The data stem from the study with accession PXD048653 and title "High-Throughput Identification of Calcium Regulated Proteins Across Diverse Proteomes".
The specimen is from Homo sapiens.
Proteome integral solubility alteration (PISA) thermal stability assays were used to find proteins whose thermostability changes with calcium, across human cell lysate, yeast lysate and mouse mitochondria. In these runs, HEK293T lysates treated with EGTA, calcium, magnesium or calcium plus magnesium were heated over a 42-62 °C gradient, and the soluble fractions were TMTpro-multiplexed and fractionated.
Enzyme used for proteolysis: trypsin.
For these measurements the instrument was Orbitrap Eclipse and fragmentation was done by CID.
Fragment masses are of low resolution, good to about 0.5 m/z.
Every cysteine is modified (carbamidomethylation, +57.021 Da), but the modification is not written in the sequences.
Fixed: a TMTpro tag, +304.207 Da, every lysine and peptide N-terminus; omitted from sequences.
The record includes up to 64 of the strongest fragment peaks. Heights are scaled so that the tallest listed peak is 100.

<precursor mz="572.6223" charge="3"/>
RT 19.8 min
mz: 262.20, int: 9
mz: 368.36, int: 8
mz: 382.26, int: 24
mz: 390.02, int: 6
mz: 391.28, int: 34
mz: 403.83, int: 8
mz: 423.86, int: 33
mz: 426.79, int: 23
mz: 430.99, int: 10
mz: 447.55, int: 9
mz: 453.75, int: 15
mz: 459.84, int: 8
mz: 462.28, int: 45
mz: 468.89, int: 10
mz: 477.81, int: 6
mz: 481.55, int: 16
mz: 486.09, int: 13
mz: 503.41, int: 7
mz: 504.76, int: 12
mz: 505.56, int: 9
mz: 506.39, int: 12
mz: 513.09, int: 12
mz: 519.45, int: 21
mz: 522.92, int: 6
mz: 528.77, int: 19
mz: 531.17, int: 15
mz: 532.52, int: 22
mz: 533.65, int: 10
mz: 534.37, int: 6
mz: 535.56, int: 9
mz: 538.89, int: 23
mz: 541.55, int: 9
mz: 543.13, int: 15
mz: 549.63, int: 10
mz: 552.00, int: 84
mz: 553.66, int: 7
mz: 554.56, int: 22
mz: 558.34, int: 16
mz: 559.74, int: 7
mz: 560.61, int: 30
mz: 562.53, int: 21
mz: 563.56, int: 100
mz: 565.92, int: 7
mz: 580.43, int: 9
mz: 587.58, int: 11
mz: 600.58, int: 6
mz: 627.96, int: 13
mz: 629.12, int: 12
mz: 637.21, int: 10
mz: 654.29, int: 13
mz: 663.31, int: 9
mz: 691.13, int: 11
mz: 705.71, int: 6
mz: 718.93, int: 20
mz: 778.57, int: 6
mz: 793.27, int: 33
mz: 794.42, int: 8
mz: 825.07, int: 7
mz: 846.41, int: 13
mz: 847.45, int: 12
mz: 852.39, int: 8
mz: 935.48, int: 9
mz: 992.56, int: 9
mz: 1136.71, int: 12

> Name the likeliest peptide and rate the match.
  FQGSGAATETAESR, probability 99%

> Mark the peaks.
y2 at 262.20, y3 at 391.28, y4 at 462.28, y5 at 563.56, y7 at 793.27, y9 at 935.48, y10 at 992.56, y12 at 1136.71, b2 at 580.43, b6 at 852.39, b8(2+) at 513.09, b10(2+) at 627.96, b11(2+) at 663.31, y8-H2O(2+) at 423.86, y12-H2O(2+) at 559.74, b12-H2O(2+) at 718.93, y7 isotope at 794.42

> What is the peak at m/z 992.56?
m/z 992.56 represents y10, namely the last 10 residues (GAATETAESR), charge 1+.